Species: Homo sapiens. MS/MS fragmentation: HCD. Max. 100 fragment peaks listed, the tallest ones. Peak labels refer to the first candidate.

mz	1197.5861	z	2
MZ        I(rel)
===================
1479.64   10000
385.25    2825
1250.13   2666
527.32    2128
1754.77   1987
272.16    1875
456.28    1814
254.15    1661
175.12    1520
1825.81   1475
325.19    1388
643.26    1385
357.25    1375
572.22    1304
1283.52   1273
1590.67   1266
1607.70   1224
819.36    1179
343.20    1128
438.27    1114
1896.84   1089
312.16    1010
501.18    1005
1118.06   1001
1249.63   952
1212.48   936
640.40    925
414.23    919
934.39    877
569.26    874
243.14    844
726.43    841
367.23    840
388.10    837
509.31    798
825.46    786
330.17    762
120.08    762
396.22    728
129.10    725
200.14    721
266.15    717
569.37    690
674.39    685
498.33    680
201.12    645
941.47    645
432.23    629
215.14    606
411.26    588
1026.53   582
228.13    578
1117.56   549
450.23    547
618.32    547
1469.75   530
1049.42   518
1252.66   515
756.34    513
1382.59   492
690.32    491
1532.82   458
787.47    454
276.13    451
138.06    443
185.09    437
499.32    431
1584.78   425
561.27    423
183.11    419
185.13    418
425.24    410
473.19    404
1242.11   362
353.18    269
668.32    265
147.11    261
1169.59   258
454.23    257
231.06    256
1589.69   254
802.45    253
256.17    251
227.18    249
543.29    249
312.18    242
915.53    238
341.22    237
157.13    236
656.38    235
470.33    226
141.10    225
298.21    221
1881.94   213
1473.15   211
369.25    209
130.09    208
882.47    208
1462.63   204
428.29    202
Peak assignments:
* 1479.64 = y12
* 385.25 = b4
* 1754.77 = y14
* 272.16 = b3
* 254.15 = b3-H2O
* 175.12 = y1
* 1825.81 = y15
* 325.19 = internal-QPV
* 357.25 = a4
* 1283.52 = y10
* 1590.67 = y13-NH3
* 1607.70 = y13
* 819.36 = y6
* 1896.84 = y16
* 1212.48 = y9
* 640.40 = b7
* 934.39 = y7
* 367.23 = b4-H2O
* 120.08 = immonium F
* 396.22 = internal-QPVA
* 569.37 = b6
* 498.33 = b5
* 201.12 = b2
* 432.23 = y3
* 1049.42 = y8
* 1382.59 = y11
* 690.32 = y5
* 787.47 = b8
* 276.13 = internal-FQ
* 561.27 = y4
* 183.11 = b2-H2O
* 185.13 = internal-AI
* 231.06 = internal-DD
* 1589.69 = y13-H2O
* 256.17 = internal-IAA
* 227.18 = internal-II
* 915.53 = b9
* 157.13 = internal-AI-CO
* 470.33 = a5
* 298.21 = internal-AII
* 369.25 = internal-AIIA
Match: LSAIIAAFQPVAYDDEEEAWR - almost certain, 99%
Modifications: none
Precursor mass error: +1.5 ppm
From protein: Protein furry homolog-like (FRYL, O94915)
Protein positions: 2668-2688
Stretches of unproven order: L1-S2, A19-W20